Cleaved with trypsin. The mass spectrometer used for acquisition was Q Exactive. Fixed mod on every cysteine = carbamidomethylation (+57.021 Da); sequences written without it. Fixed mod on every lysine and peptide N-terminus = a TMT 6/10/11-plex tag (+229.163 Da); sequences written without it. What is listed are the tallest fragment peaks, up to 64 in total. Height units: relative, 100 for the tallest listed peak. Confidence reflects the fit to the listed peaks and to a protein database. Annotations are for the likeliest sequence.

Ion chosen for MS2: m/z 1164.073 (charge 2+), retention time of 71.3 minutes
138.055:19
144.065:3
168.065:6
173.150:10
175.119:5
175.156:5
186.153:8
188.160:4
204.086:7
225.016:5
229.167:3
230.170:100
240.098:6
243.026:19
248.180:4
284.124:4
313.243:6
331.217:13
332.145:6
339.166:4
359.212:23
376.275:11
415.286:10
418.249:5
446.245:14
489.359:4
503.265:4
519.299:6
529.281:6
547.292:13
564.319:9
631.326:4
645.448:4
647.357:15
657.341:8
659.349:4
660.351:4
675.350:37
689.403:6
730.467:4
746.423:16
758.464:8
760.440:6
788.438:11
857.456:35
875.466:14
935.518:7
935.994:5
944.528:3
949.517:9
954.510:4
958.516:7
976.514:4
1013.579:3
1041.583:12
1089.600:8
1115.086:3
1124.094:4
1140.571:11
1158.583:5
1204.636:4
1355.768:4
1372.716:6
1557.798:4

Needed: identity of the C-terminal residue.
D (aspartate).

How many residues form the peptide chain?
Residues: 17.

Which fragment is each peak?
* 230.170 = intact tag
* 284.124 = int(PAD)
* 331.217 = a1
* 332.145 = y3
* 359.212 = b1
* 415.286 = int(GK)
* 418.249 = a2
* 446.245 = b2
* 519.299 = a3
* 529.281 = b3-H2O
* 547.292 = b3
* 647.357 = a4
* 657.341 = b4-H2O
* 675.350 = b4
* 689.403 = y4
* 746.423 = y5
* 760.440 = a5
* 788.438 = b5
* 857.456 = b6-H3PO4
* 875.466 = y6
* 949.517 = b14-H3PO4^2
* 954.510 = b7-H3PO4
* 976.514 = y7
* 1089.600 = y8
* 1115.086 = precursor-H3PO4^2
* 1140.571 = b9-H3PO4
* 1204.636 = y9
* 1372.716 = y11

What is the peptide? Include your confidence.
{"ESTQLS(+79.97)PADLTEGKPTD": "firm, 99%"}